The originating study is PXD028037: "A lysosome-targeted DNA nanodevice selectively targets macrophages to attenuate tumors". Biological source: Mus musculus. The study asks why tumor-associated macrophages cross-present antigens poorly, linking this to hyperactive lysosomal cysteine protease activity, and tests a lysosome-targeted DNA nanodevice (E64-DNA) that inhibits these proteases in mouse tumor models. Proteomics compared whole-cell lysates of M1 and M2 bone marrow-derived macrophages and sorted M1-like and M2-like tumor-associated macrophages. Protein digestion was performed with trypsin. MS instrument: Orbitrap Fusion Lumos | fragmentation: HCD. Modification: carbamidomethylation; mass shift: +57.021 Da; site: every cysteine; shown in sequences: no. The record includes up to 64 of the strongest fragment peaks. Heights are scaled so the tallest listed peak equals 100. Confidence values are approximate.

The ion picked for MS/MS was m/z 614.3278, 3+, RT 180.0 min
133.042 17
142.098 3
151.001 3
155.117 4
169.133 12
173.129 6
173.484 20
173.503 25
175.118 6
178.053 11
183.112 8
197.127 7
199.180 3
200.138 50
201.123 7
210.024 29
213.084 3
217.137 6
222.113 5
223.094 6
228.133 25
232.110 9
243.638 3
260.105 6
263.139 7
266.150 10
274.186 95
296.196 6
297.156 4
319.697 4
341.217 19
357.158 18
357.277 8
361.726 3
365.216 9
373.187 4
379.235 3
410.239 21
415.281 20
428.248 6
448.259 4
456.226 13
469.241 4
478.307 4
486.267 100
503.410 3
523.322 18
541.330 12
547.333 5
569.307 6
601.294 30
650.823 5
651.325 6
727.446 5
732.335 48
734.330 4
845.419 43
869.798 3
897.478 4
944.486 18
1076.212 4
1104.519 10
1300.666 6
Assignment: NLLSLPVCVLMDPDVR
Est. probability: 0.99
Modifications: only the fixed ones | Calculated mass: 1839.9587 Da | Precursor mass error: +1.6 ppm | Matched intensity: 74% | From protein: Neutrophil cytosol factor 4 (Ncf4, P97369) | Stretches of unproven order: N1-L2, P6-V7, P13-D14
Fragment assignments:
m/z 133.042: immonium C(cam)
m/z 169.133: internal PV-CO
m/z 173.129: internal LS-CO
m/z 175.118: y1+
m/z 183.112: internal LS-H2O
m/z 197.127: internal PV
m/z 200.138: a2+
m/z 201.123: internal LS
m/z 228.133: b2+
m/z 232.110: internal VC-CO
m/z 243.638: y4++
m/z 260.105: internal VC
m/z 274.186: y2+
m/z 341.217: b3+
m/z 357.158: internal PVC
m/z 373.187: internal CVL
m/z 410.239: b4-H2O+
m/z 428.248: b4+
m/z 456.226: internal PVCV
m/z 469.241: y4-NH3+
m/z 486.267: y4+
m/z 523.322: b5-H2O+
m/z 541.330: b5+
m/z 569.307: internal PVCVL
m/z 601.294: y5+
m/z 650.823: y11++
m/z 651.325: y11++ M+1
m/z 732.335: y6+
m/z 845.419: y7+
m/z 897.478: b8+
m/z 944.486: y8+
m/z 1104.519: y9+